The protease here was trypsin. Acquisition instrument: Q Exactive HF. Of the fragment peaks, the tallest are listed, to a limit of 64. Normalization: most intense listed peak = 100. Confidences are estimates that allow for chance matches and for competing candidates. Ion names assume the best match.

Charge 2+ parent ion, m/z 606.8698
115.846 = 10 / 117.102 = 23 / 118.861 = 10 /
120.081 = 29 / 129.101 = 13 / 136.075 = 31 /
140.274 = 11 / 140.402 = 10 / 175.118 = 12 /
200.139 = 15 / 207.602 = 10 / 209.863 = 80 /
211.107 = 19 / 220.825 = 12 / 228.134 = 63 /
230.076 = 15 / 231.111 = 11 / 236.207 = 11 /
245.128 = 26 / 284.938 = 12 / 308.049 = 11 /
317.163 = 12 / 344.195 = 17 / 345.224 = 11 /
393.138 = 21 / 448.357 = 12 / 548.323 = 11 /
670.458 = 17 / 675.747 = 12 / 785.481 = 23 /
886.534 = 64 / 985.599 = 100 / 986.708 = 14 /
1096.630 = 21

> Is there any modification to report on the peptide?
Nope.

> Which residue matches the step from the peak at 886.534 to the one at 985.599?
The gap equals 99.065 and corresponds to valine (V), which has a residue mass of 99.068.

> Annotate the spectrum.
175.12	y1+
345.22	y3+
670.46	y6+
785.48	y7+
886.53	y8+
985.60	y9+
228.13	b2+
1096.63	y10-NH3+
548.32	y10-H2O++
211.11	b2-NH3+
200.14	a2+

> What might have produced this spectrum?
VQVTDLVLGIR, probability 99%

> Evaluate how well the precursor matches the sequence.
The computed m/z is 606.8692; the error is therefore +1.1 ppm.

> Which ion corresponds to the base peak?
It is y9+ at m/z 985.599: the last 9 residues (VTDLVLGIR), charge 1+.